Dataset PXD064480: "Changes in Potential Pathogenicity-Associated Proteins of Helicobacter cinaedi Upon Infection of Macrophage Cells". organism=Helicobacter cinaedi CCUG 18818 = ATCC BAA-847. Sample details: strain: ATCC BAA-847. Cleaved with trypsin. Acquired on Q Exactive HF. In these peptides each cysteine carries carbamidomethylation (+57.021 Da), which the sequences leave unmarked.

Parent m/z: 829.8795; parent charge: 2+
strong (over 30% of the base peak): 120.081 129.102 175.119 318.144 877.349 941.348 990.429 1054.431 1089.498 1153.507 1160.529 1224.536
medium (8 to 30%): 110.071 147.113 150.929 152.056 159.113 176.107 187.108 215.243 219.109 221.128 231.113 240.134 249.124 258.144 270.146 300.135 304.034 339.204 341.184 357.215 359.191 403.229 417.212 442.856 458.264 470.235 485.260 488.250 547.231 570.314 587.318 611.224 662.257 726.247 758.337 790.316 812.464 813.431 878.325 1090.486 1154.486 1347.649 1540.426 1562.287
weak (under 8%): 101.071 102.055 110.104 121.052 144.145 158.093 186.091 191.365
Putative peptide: FTSVAVISQDM(ox)CER
Est. probability: 99%
Not ruled out: nothing close
Modifications: oxidation on M11; Error: +0.3 ppm; Backbone bonds with an ion: 7 of 13; Protein match: Aminotransferase (aspC, A0AAI8QGV5); Species: Helicobacter cinaedi; Observed mass: 1657.744 Da
Fragment matches:
  175.119 y1+
  611.224 y4+
  941.348 y7+
  1054.431 y8+
  1153.507 y9+
  1224.536 y10+
  249.124 b2+
  158.093 y1-NH3+
  547.231 y4-CH4SO+
  662.257 y5-CH4SO+
  790.316 y6-CH4SO+
  877.349 y7-CH4SO+
  990.429 y8-CH4SO+
  1089.498 y9-CH4SO+
  231.113 b2-H2O+
  318.144 b3-H2O+
  417.212 b4-H2O+
  488.250 b5-H2O+
  587.318 b6-H2O+
  221.128 a2+
  240.134 int. SVA-H2O
  258.144 int. SVA
  357.215 int. SVAV
  359.191 int. TSVA
  101.071 Q immonium
  102.055 E immonium
  120.081 F immonium